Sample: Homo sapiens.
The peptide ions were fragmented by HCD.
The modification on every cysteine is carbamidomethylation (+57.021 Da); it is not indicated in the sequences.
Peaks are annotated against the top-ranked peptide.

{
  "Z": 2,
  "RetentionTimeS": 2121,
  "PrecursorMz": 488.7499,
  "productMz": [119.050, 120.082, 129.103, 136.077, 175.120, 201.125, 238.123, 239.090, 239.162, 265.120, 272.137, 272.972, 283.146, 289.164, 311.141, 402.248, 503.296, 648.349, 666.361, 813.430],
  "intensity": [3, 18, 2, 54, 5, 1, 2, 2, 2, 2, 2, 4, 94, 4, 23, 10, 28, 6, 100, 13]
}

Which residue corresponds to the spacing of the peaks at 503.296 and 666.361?
Observed difference: 163.065. Matching residue: tyrosine (Y). Residue mass: 163.063.

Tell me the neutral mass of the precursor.
From (m/z − 1.00728) × 2 we get 975.485 Da.

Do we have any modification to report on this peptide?
No, none.

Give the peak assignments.
imm F = 120.082, imm Y = 136.077, y1 = 175.120, int YT = 265.120, y2-NH3 = 272.137, a2 = 283.146, y2 = 289.164, b2 = 311.141, y3 = 402.248, y4 = 503.296, y5-H2O = 648.349, y5 = 666.361, y6 = 813.430

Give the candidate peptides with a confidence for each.
YFYTINR
Confidence: confident, 99%

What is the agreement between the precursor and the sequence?
A theoretical m/z of 488.7480 puts the error at +3.9 ppm.